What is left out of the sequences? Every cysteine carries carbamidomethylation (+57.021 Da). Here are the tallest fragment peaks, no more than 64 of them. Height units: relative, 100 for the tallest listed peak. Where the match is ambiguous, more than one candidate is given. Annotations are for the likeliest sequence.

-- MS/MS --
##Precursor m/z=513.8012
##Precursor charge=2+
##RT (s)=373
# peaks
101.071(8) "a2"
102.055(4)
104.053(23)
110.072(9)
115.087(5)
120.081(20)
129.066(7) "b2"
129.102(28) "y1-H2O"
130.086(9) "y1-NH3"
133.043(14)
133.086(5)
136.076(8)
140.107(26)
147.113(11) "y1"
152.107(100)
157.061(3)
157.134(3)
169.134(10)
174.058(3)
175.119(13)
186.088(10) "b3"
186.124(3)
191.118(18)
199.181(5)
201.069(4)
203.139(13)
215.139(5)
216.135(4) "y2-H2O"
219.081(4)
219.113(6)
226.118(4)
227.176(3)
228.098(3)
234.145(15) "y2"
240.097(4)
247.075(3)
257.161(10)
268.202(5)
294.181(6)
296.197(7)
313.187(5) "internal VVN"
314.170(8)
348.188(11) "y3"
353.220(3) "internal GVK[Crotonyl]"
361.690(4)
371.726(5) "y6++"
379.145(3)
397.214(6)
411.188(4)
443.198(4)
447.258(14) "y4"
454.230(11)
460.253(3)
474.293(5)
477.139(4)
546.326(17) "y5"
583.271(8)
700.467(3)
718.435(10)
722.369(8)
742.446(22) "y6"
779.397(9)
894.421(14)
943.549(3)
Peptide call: AGGVK[Crotonyl]VVNSK
Certainty: 0.99
Alternative assignments: n/a
Chemical formula: C45H79N13O14; Precursor error: +0.9 ppm; Share of listed intensity explained: 27%; Backbone bonds with an ion: 8 of 9; From protein: Succinate--CoA ligase [ADP-forming] subunit beta (sucC, P0A838); Taxon: Escherichia coli; Observed mass: 1025.588 Da

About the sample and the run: Species: Escherichia coli. Sample details: material: whole-cell protein; genotype: wild type; extract: crotonyl-lysine peptide enrichment. Cleaved with trypsin. Mass spectrometer: Q Exactive. Fragmentation method: HCD.